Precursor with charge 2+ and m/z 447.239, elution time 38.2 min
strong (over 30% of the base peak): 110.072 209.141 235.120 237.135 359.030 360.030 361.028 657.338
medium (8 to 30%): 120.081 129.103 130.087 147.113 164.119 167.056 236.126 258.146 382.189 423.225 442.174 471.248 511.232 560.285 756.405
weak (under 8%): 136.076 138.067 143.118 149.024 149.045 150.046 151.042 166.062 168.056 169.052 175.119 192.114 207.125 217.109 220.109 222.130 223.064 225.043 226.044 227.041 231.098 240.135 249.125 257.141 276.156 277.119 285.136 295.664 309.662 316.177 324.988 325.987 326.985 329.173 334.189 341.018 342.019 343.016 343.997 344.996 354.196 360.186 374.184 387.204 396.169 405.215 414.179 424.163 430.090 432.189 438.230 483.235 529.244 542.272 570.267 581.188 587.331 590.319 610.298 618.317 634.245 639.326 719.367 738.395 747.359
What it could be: {"HVPHFEK": 0.99}
Explained intensity: 62%; Bonds covered: 6 of 6; Protein: Spermatogenesis-associated protein 20 (SPATA20, Q8TB22); Protein positions: 327-333; Taxon: Homo sapiens; Measured neutral mass: 892.463 Da; Order taken from the database: none
Fragment annotation: imm H (110.072) | imm F (120.081) | y1-18 (129.103) | y1-17 (130.087) | y1 (147.113) | int PH-28 (207.125) | a2 (209.141) | int PH (235.120) | b4^2+ (236.126) | b2 (237.135) | int FE-28 (249.125) | int HF-28 (257.141) | y2-18 (258.146) | y2 (276.156) | int FE (277.119) | int HF (285.136) | b5^2+ (309.662) | b3-18 (316.177) | y5^2+ (329.173) | b3 (334.189) | b6^2+ (374.184) | int PHF (382.189) | int HFE-18 (396.169) | y3-18 (405.215) | int HFE (414.179) | y3 (423.225) | prec-18^2+ (438.230) | b4 (471.248) | int PHFE (511.232) | y4-18 (542.272) | y4 (560.285) | a5 (590.319) | b5 (618.317) | y5-18 (639.326) | y5 (657.338) | a6 (719.367) | y6-18 (738.395) | b6 (747.359) | y6 (756.405)

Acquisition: Sample from Homo sapiens. Peptides were fragmented with HCD.